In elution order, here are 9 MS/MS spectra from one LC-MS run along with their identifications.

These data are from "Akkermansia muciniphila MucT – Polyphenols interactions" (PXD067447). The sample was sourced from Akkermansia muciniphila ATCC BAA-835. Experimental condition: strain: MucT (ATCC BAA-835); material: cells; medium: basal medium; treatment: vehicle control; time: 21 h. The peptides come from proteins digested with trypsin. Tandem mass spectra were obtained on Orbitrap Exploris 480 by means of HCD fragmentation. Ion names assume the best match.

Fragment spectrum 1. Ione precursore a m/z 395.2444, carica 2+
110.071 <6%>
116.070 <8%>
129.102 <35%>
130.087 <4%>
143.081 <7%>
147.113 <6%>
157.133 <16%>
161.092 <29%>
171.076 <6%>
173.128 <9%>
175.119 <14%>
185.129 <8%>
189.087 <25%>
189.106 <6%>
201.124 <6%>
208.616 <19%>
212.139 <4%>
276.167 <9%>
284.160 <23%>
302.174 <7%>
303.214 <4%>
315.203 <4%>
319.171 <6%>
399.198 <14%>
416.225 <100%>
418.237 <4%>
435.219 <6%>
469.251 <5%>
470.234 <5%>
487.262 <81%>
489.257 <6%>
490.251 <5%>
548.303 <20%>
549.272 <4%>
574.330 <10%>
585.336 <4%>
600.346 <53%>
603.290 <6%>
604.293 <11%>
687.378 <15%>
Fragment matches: y1-H2O 129.102; y1-NH3 130.087; y1 147.113; y5 435.219; y6 548.303
Best hit: LKLGGSSK [90%]

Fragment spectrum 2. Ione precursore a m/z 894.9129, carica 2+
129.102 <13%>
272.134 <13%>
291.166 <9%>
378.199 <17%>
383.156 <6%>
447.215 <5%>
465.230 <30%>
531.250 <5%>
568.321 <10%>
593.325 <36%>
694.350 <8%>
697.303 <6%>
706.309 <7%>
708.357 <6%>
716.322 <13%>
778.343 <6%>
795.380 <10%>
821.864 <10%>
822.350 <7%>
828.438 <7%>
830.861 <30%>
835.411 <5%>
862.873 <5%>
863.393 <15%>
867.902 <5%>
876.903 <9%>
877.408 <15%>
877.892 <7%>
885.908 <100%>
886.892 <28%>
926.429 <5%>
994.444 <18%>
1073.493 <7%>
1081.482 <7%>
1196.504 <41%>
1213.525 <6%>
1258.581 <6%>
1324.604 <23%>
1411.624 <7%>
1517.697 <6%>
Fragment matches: y1-H2O 129.102; b2 272.134; y3 291.166; y4 378.199; y5-H2O 447.215; y5 465.230; b5 531.250; y6 593.325; b13-H2O^2 697.303; b13^2 706.309; y7 708.357; b7 716.322; b15^2 778.343; y8 795.380; b16^2 821.864; a8 835.411; b8 863.393; precursor-H2O^2 885.908; y9 926.429; b9 994.444; y10 1073.493; b10 1081.482; b11 1196.504; y12 1258.581; b12 1324.604; b13 1411.624; y15 1517.697
Best hit: RDASTGQFMSDKSSGSK [99%]

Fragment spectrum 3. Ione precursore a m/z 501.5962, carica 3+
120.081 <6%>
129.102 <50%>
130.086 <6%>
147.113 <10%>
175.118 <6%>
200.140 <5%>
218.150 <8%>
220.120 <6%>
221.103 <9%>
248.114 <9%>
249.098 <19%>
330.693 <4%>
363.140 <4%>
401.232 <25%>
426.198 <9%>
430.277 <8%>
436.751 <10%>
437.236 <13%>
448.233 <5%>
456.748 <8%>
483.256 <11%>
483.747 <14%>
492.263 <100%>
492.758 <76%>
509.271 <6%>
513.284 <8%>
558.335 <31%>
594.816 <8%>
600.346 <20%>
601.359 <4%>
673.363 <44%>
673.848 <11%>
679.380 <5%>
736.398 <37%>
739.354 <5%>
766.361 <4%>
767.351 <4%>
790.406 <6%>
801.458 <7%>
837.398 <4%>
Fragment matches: a2 129.102; y1 175.118; y11^2 513.284; y12^2 594.816; y14^2 673.848
Best hit: GVSAYGAQGPAAAARR [90%]

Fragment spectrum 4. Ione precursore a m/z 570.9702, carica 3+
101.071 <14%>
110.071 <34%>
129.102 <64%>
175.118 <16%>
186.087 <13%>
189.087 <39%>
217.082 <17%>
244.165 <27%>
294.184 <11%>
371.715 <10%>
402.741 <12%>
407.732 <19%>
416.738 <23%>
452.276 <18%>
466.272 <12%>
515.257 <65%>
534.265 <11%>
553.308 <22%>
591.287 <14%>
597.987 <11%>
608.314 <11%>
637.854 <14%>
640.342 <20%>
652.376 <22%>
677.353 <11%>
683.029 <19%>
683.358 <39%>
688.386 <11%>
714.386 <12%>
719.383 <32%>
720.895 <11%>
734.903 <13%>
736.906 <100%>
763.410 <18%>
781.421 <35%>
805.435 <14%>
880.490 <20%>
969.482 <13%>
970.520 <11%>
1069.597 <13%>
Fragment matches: Imm-Q 101.071; Imm-H 110.071; y1 175.118; b2 186.087; y6^2 371.715; y4 515.257; y13^2 763.410; b9 969.482; y8 970.520; y9 1069.597
Best hit: GQYGHVVIDVKPNER [90%]
Further peaks fit a co-eluting peptide: YRVDGKLVEVATHPK/3 at m/z 571.32, with y2 244.165; b4 534.265; y5 553.308; b5 591.287; y6 652.376; b6 719.383; y7 781.421; y8 880.490

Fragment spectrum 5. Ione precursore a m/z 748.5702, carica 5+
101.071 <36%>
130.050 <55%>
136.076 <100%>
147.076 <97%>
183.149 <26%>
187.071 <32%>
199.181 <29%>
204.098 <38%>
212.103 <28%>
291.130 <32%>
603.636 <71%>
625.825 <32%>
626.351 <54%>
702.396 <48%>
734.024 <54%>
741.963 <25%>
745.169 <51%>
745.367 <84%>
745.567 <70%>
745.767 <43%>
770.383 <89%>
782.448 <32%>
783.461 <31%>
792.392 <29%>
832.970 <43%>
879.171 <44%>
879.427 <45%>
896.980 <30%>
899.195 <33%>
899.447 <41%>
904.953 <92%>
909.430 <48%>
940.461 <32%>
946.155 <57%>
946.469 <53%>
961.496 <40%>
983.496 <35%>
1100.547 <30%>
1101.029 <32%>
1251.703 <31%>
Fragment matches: Imm-Q 101.071; y1-NH3 130.050; Imm-Y 136.076; y1 147.076; y2-NH3 187.071; a2 199.181; y2 204.098; y3 291.130; b15^3 603.636; b6 702.396; b18^3 734.024; precursor-NH3^5 745.169; precursor-NH3^5 M+1 745.367; precursor-NH3^5 M+2 745.567; precursor-NH3^5 M+3 745.767; y13^2 770.383; y7 792.392; b15^2 904.953; y15^2 909.430; b23^3 940.461; b16^2 961.496; b18^2 1100.547
Best hit: LIFRGDHNQHRESFAIYDARYDNKPLYQSGQ [90%]

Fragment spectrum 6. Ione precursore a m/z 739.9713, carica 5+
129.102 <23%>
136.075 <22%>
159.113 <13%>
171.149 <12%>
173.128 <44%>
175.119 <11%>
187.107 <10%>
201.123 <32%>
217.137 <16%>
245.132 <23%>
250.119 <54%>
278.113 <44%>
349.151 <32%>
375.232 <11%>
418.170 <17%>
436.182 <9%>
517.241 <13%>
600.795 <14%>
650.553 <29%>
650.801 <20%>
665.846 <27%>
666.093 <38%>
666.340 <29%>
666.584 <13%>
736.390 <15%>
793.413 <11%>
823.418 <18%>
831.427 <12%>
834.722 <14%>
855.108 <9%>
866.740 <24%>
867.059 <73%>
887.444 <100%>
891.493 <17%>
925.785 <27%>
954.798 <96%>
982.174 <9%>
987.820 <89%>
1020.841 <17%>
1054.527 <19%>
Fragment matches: Imm-Y 136.075; int(SV-CO) 159.113; int(VT-CO) 173.128; y1 175.119; int(SV) 187.107; int(VT) 201.123; a2 250.119; b2 278.113; b3 349.151; b4-H2O 418.170; b4 436.182; b5-H2O 517.241; y14^2 823.418; y21^3 831.427; y22^3 855.108; y23^3 887.444; y8 891.493; y24^3 925.785; b26^3 954.798; y26^3 987.820; y27^3 1020.841; y28^3 1054.527
Best hit: NYASVTVVSDPADYARILDEMQTHKGDTTLKTR [90%]

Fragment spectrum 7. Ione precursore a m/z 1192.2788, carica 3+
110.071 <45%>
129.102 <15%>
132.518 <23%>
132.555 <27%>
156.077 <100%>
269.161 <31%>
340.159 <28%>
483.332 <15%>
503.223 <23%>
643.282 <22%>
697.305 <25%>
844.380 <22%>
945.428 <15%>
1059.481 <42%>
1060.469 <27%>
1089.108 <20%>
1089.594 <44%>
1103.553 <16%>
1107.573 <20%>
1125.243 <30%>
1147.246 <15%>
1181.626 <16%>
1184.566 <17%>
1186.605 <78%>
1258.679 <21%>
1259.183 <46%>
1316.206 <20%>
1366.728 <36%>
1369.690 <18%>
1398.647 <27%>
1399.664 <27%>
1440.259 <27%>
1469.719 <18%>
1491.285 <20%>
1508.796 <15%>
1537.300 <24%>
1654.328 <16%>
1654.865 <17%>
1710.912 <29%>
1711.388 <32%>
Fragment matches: Imm-H 110.071; y1 156.077; y2 269.161; b3 340.159; int(LKQL) 483.332; b4 503.223; b11^2 643.282; b6 697.305; b7 844.380; b8 945.428; b9 1059.481; y18^2 1089.108; precursor-NH3^3 1186.605; y21^2 1258.679; y21^2 M+1 1259.183; b12 1398.647
Best hit: TTHYGHFTNPELPWEQLDETRLASLKQLLH [90%]

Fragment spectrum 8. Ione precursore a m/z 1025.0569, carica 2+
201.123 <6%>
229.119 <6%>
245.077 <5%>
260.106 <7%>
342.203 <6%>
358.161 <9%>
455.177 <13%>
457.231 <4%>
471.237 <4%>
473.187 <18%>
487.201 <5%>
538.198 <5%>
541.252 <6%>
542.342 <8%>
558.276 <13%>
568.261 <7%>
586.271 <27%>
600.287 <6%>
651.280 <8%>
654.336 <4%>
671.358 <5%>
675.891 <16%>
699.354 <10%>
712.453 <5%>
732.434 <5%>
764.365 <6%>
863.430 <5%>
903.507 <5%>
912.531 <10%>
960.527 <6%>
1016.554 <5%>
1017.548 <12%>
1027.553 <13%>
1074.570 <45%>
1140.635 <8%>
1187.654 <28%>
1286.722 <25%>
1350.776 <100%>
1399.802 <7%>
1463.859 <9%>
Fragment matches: a2 201.123; b2 229.119; int(ED) 245.077; int(DLL) 342.203; b3 358.161; b4-H2O 455.177; int(VEDL) 457.231; b4 473.187; y5 542.342; a5 558.276; b5-H2O 568.261; b5 586.271; a6 671.358; y13^2 675.891; b6 699.354; y7 712.453; y14^2 732.434; y9 912.531; precursor-NH3^2 1016.554; y10 1027.553; y11 1140.635; y13 1350.776; y14 1463.859
Best hit: EVEDLLPLLDAEAVAARPK [90%]
Further peaks fit a co-eluting peptide: MQYDLIVIGGGPAGYVGAIR/2 at m/z 1025.55, with b2 260.106; b4 538.198; b5 651.280; b6 764.365; b7 863.430; y9 903.507; y10 960.527; y11 1017.548; y12 1074.570; y13 1187.654; y14 1286.722; y15 1399.802

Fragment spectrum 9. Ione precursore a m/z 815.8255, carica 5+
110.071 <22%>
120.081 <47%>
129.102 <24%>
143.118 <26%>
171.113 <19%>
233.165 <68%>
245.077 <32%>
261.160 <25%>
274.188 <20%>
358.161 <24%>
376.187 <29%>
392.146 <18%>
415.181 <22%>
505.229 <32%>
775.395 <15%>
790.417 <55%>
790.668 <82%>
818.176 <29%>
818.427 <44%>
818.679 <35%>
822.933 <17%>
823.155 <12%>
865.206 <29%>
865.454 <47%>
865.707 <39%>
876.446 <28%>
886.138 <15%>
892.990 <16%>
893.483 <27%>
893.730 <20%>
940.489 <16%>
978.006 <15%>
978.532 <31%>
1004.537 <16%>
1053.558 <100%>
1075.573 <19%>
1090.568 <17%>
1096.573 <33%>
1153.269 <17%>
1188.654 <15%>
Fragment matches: Imm-H 110.071; Imm-F 120.081; int(LG-CO) 143.118; int(LG) 171.113; a2 233.165; int(DE) 245.077; b2 261.160; y2 274.188; int(DEL) 358.161; b3 376.187; int(FDE) 392.146; int(DELG) 415.181; b4 505.229; y7 775.395; y8 876.446; y25^3 886.138; y17^2 892.990; y26^3 940.489; y9 1004.537; y29^3 1053.558; y10 1075.573; y30^3 1096.573; y32^3 1153.269; y11 1188.654
Best hit: LFDELGIEPEIYHLNEAHGLAAAFHVLAKTGSVEEVR [90%]